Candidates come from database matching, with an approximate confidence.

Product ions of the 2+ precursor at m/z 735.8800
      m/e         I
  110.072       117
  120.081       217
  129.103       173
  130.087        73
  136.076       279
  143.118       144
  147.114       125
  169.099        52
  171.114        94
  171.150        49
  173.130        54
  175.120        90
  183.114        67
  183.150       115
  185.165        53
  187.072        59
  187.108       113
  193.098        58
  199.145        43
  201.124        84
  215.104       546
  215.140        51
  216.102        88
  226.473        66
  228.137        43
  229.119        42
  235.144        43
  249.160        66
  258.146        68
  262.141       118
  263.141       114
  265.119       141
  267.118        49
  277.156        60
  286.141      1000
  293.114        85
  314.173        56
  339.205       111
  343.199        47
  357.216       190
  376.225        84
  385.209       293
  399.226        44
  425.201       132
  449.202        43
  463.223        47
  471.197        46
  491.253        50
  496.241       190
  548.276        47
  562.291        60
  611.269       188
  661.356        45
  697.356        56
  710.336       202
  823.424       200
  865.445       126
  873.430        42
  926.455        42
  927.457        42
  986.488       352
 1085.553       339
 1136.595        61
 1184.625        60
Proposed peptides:
#1 VDAVVYLVDAYDK picked at isotope +1 - 90%
PTMs: none; Elemental formula: C68H104N14O22; Calculated monoisotopic mass: 1468.7450 Da; Explained intensity: 71%; Backbone bonds with an ion: 11 of 12; Neutral mass: 1469.745 Da (M+1 peak)
Marked peaks:
y(1): 147.114
y(2): 262.141
y(3): 425.201
y(4): 496.241
y(5): 611.269
y(6): 710.336
y(7): 823.424
y(8): 986.488
y(9): 1085.553
y(10): 1184.625
b(2): 215.104
b(3): 286.141
b(4): 385.209
y(1)-H2O: 129.103
y(1)-NH3: 130.087
a(2): 187.108
a(3): 258.146
a(4): 357.216
internal AV-CO: 143.118
internal AV: 171.114
internal VV-CO: 171.150
internal DA: 187.072
internal VV: 199.145
internal VY-CO: 235.144
internal YL-CO: 249.160
internal VY: 263.141
internal YL: 277.156
internal VYL: 376.225
internal LVDA: 399.226
internal VDAY: 449.202
internal YLVD: 491.253
imm Y: 136.076

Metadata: Cleavage enzyme: trypsin. The peptide ions were fragmented by HCD.